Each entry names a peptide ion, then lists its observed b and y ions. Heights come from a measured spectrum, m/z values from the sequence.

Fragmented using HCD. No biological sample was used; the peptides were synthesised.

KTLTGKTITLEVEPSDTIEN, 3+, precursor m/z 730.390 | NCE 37
'133.0608','1000' y1
'1414.8152','321' b13
'262.1034','271' y2
'593.8557','198' b11^2
'629.3981','185' b6
'707.9112','173' b13^2
'1186.7042','161' b11
'1285.7726','148' b12
'643.3900','136' b12^2
'843.5298','136' b8
'1057.6616','123' b10
'501.3031','99' b5
'944.5775','99' b9
'444.2816','86' b4
'230.1499','62' b2
'343.2340','62' b3
'529.3344','49' b10^2
'472.7924','37' b9^2
'730.4457','37' b7
'857.4671','37' b16^2
'375.1874','25' y3
'775.3469','25' y7
'756.4376','12' b14^2

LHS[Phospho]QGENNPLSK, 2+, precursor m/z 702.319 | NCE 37
'251.1503','1000' b2
'234.1448','420' y2
'444.2816','420' y4
'960.3571','270' b8
'147.1128','140' y1
'858.4316','140' y8
'558.3246','90' y5
'645.7773','90' y11^2
'732.2712','80' b6
'986.4902','80' y9
'347.2289','70' y3
'480.6822','70' b8^2
'672.3675','70' y6
'1153.4885','60' y10
'801.4101','40' y7
'418.1486','30' b3
'529.2086','30' b9^2

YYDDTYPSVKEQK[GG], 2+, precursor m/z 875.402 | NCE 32
'929.5051','1000' y7
'646.3519','270' y4
'327.1339','160' b2
'1092.5684','160' y8
'261.1557','120' y1
'658.2355','110' b5
'832.4523','100' y6
'442.1609','90' b3
'557.1878','80' b4
'745.4203','80' y5
'1423.6699','70' y11
'389.2143','60' y2
'1193.6161','50' y9
'1308.6431','50' y10
'518.2569','30' y3
'821.2988','30' b6
'465.2562','20' y7^2

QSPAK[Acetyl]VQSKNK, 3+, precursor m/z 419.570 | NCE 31
'521.3062','1000' y9^2
'472.7798','529' y8^2
'476.2827','412' y4
'604.3413','400' y5
'703.4097','353' y6
'437.2613','247' y7^2
'261.1557','223' y2
'147.1128','212' y1
'873.5153','118' y7
'352.2085','94' y6^2
'944.5524','94' y8
'216.0979','71' b2
'302.6743','71' y5^2

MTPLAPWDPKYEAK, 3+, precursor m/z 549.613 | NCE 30
'368.2054','1000' y6^2
'567.2849','580' y9^2
'602.8035','500' y10^2
'735.4036','340' y6
'1133.5626','320' y9
'707.8719','280' y12^2
'233.0954','260' b2
'218.1499','210' y2
'510.2558','140' y4
'659.3455','100' y11^2
'147.1128','90' y1
'850.4305','90' y7
'1204.5997','90' y10
'1036.5098','70' y8
'638.3508','60' y5
'518.7585','30' y8^2
'758.3958','30' y13^2
'347.1925','20' y3
'1317.6837','10' y11